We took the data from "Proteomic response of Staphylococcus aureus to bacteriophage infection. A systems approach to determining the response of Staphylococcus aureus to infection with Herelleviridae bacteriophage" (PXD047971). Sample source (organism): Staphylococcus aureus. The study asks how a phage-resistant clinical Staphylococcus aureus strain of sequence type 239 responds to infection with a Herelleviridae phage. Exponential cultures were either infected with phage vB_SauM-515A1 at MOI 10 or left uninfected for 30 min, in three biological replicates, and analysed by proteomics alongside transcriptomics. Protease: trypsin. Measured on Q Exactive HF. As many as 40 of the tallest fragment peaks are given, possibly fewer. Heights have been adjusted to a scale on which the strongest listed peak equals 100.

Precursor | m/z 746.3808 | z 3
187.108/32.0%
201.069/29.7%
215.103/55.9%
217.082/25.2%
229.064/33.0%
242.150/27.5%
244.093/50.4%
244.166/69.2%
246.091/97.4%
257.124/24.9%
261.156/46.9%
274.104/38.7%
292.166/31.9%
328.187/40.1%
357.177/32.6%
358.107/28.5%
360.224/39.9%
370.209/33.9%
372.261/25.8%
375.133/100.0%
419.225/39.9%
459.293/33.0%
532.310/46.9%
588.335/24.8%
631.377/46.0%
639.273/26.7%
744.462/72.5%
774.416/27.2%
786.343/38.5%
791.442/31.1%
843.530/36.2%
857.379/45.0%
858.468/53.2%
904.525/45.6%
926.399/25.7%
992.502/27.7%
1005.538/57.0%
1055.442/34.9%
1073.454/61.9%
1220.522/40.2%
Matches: {"GLSHDEFASEFIIQQYKPK": "99%"}
Theoretical neutral mass: 2236.1164 Da
Bond coverage: 9 of 18
Interpreted peaks: 244.166 y2, 372.261 y3, 791.442 y6, 904.525 y7, 639.273 b6, 786.343 b7, 857.379 b8, 1073.454 b10, 1220.522 b11, 774.416 y6-NH3, 926.399 b9-H2O, 1055.442 b10-H2O, 370.209 internal IQQ